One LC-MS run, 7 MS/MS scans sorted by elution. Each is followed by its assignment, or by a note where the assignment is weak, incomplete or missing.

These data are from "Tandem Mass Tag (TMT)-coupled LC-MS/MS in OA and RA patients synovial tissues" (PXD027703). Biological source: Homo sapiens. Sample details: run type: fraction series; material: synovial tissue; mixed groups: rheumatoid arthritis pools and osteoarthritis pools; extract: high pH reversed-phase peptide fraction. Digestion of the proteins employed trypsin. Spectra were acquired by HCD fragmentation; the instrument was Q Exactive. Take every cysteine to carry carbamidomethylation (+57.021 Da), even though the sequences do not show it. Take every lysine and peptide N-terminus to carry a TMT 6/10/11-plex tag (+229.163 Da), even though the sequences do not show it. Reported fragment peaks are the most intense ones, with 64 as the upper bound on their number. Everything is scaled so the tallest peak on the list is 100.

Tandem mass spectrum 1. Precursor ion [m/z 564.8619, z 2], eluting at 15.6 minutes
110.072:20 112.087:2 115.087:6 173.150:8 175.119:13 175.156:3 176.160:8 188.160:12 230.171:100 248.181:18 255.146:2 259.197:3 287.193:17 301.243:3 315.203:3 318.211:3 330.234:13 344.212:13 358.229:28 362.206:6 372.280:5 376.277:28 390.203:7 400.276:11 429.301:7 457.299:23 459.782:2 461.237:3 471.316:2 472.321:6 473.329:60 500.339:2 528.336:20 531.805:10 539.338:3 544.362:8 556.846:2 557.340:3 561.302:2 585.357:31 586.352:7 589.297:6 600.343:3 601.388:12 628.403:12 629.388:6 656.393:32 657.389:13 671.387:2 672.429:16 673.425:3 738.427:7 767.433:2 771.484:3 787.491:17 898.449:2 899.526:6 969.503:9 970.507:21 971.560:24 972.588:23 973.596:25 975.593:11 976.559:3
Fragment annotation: 376.277 [y1] | 473.329 [y2] | 544.362 [y3] | 601.388 [y4] | 672.429 [y5] | 287.193 [b1] | 358.229 [b2] | 457.299 [b3] | 528.336 [b4] | 585.357 [b5] | 656.393 [b6] | 259.197 [a1] | 330.234 [a2] | 429.301 [a3] | 500.339 [a4] | 628.403 [a6] | 230.171 [whole tag]
Best match: GAVAGAPK - secure

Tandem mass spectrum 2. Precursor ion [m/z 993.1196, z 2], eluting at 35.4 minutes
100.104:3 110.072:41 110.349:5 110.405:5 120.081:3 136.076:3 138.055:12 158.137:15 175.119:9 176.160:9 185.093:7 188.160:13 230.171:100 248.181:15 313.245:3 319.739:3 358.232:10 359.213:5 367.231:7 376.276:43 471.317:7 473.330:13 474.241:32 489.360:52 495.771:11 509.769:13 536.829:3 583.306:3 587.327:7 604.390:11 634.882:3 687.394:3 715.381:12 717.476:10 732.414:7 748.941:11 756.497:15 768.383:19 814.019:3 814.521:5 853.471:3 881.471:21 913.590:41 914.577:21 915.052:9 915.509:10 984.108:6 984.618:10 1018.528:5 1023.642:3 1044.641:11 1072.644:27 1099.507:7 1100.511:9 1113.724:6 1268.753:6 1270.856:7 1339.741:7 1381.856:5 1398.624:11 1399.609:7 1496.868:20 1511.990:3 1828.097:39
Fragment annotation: 376.276 [y1] | 489.360 [y2] | 604.390 [y3] | 717.476 [y4] | 913.590 [y6] | 1270.856 [y7] | 1511.990 [y9] | 756.497 [y9²⁺] | 814.019 [y10²⁺] | 359.213 [b1] | 474.241 [b2] | 587.327 [b3] | 715.381 [b4] | 1072.644 [b5] | 536.829 [b5²⁺] | 1268.753 [b7] | 634.882 [b7²⁺] | 1381.856 [b8] | 1496.868 [b9] | 748.941 [b9²⁺] | 1044.641 [a5] | 984.108 [p-H2O²⁺] | 984.618 [p-NH3²⁺] | 230.171 [whole tag] | 814.521 [y10²⁺+i]
Best match: EDLQKPVLDLK - secure

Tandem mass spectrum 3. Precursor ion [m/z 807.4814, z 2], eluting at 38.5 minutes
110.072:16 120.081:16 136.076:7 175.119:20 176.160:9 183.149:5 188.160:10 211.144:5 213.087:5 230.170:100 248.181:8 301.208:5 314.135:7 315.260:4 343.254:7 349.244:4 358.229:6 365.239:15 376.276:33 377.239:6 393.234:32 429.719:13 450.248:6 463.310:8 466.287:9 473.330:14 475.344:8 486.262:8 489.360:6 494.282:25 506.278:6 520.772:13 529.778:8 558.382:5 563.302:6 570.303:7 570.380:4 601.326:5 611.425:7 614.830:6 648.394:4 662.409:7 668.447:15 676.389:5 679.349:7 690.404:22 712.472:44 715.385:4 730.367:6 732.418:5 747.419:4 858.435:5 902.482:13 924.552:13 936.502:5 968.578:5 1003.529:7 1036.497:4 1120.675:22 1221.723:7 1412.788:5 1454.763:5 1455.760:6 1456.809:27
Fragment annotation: 175.119 [y1] | 611.425 [y5] | 712.472 [y6] | 924.552 [y8] | 1120.675 [y10] | 1221.723 [y11] | 393.234 [b1] | 494.282 [b2] | 690.404 [b4] | 902.482 [b6] | 1003.529 [b7] | 365.239 [a1] | 466.287 [a2] | 662.409 [a4] | 314.135 [PDT internal] | 136.076 [imm. Y] | 230.170 [whole tag]
Best match: YTPVPDTPILIR - secure

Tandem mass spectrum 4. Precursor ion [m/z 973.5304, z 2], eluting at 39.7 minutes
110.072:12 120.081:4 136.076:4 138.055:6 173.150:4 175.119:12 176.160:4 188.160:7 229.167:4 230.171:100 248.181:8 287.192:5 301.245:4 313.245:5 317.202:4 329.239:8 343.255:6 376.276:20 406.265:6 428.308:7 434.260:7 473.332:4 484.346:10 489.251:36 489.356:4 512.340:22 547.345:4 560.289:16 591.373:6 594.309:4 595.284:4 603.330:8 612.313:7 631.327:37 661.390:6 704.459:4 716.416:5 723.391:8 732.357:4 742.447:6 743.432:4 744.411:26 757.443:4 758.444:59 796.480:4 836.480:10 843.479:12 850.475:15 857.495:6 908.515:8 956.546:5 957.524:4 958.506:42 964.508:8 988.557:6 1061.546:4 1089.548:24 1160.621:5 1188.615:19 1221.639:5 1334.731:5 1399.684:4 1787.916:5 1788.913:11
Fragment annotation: 376.276 [y1] | 594.309 [b3] | 1334.731 [y10-H2O] | 136.076 [imm. Y] | 230.171 [whole tag]
Best match: NSYISDTLGQVYK - uncertain; else SLNQNMESLRARAAR - outside chance

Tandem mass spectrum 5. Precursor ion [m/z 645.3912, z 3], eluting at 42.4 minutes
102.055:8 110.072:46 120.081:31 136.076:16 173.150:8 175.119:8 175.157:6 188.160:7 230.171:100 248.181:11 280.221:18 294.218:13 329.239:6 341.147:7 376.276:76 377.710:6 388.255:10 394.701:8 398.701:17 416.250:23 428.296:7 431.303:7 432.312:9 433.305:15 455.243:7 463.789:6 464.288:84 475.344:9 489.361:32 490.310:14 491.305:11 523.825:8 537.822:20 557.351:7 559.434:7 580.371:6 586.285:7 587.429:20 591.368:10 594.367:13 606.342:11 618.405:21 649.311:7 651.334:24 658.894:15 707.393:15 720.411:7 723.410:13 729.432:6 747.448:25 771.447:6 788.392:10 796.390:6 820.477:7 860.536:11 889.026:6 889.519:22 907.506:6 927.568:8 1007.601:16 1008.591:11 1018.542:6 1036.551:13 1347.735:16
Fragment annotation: 376.276 [y1] | 489.361 [y2] | 618.405 [y3] | 747.448 [y4] | 860.536 [y5] | 1007.601 [y6] | 1347.735 [y9] | 587.429 [b1] | 294.218 [b1²⁺] | 927.568 [b4] | 464.288 [b4²⁺] | 537.822 [b5²⁺] | 594.367 [b6²⁺] | 723.410 [b8²⁺] | 729.432 [y4-H2O] | 559.434 [a1] | 341.147 [PQD internal] | 102.055 [imm. E] | 120.081 [imm. F] | 230.171 [whole tag]
Best match: KPQDFLEELK - secure

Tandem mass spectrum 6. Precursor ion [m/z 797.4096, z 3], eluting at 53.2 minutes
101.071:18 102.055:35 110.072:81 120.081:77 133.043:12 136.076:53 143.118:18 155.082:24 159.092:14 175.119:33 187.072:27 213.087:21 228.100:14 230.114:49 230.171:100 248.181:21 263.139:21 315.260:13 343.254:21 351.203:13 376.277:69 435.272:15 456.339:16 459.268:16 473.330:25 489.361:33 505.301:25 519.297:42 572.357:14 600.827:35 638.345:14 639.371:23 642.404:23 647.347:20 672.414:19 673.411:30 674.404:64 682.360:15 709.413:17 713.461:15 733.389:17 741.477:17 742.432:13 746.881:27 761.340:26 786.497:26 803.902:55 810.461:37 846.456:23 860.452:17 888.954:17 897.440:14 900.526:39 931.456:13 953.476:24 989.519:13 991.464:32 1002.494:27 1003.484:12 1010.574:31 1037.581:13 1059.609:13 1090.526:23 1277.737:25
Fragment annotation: 175.119 [y1] | 435.272 [y3] | 647.347 [y5] | 897.440 [y7] | 343.254 [b1] | 456.339 [b2] | 642.404 [b4] | 741.477 [b5] | 315.260 [a1] | 102.055 [imm. E] | 120.081 [imm. F] | 136.076 [imm. Y] | 230.171 [whole tag]
Best match: LIGEVSSGSGETFSYPDFLR - probable

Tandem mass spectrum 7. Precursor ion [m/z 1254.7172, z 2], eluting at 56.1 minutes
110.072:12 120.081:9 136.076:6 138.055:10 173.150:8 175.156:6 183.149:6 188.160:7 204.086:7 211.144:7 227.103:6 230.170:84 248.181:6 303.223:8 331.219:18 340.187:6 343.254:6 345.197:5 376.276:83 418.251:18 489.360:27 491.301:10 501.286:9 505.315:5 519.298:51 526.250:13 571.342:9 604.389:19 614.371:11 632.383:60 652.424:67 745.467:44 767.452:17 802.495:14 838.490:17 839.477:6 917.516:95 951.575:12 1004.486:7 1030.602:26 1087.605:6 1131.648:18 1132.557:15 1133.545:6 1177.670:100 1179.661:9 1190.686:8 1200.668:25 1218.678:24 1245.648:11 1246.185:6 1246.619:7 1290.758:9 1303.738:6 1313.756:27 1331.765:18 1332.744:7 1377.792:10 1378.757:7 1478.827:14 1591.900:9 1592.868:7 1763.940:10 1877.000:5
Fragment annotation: 376.276 [y1] | 489.360 [y2] | 652.424 [y3] | 767.452 [y4] | 838.490 [y5] | 951.575 [y6] | 1177.670 [y8] | 1290.758 [y9] | 1377.792 [y10] | 1478.827 [y11] | 331.219 [b1] | 418.251 [b2] | 519.298 [b3] | 632.383 [b4] | 745.467 [b5] | 802.495 [b6] | 917.516 [b7] | 1030.602 [b8] | 1131.648 [b9] | 1218.678 [b10] | 1331.765 [b11] | 501.286 [b3-H2O] | 614.371 [b4-H2O] | 1200.668 [b10-H2O] | 1313.756 [b11-H2O] | 303.223 [a1] | 491.301 [a3] | 604.389 [a4] | 1190.686 [a10] | 183.149 [IP-CO internal] | 211.144 [IP internal] | 227.103 [PE internal] | 340.187 [IPE internal] | 526.250 [PELAD internal] | 136.076 [imm. Y] | 230.170 [whole tag]
Best match: TSTILGDITSIPELADYIK - secure